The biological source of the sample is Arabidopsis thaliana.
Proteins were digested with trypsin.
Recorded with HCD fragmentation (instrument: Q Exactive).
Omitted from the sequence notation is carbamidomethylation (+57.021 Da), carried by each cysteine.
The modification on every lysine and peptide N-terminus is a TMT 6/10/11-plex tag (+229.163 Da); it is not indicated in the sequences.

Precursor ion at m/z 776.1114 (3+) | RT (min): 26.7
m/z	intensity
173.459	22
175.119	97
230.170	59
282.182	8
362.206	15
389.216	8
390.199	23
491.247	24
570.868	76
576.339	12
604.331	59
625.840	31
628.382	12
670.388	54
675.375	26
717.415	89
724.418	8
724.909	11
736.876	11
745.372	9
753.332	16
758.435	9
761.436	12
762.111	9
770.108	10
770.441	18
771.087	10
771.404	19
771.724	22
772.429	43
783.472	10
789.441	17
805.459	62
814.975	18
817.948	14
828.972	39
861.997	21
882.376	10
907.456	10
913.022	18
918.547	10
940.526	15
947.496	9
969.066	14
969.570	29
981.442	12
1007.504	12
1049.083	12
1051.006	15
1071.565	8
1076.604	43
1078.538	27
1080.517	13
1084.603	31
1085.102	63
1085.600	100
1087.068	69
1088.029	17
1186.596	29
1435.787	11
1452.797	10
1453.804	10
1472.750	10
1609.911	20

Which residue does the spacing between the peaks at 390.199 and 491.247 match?
The gap is 101.048, which matches threonine (T), residue mass 101.048.

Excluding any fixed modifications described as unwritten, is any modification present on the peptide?
No modifications to list.

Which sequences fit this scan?
CTILPQEDKIPAIVDR
Chance of being right: 0.99

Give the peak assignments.
y1 (175.119), tag ion (230.170), internal-IPA (282.182), a1 (362.206), y3 (389.216), b1 (390.199), b2 (491.247), y8(2+) (570.868), a3 (576.339), b3 (604.331), y9(2+) (628.382), y6 (670.388), b4 (717.415), prec-H2O(3+) (770.108), prec-NH3(3+) (770.441), b9(2+) (772.429), y7 (783.472), y12(2+) (805.459), b10(2+) (828.972), y13(2+) (861.997), b12(2+) (913.022), y14(2+) (918.547), internal-PQEDKI (940.526), y15(2+) (969.066), y15(2+) 13C (969.570), b7 (1071.565), b15(2+) (1076.604), b8 (1186.596), y12 (1609.911)

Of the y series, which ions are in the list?
y1, y3, y6, y7, y8, y9, y12, y13, y14 and y15.

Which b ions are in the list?
b1, b2, b3, b4, b7, b8, b9, b10, b12 and b15.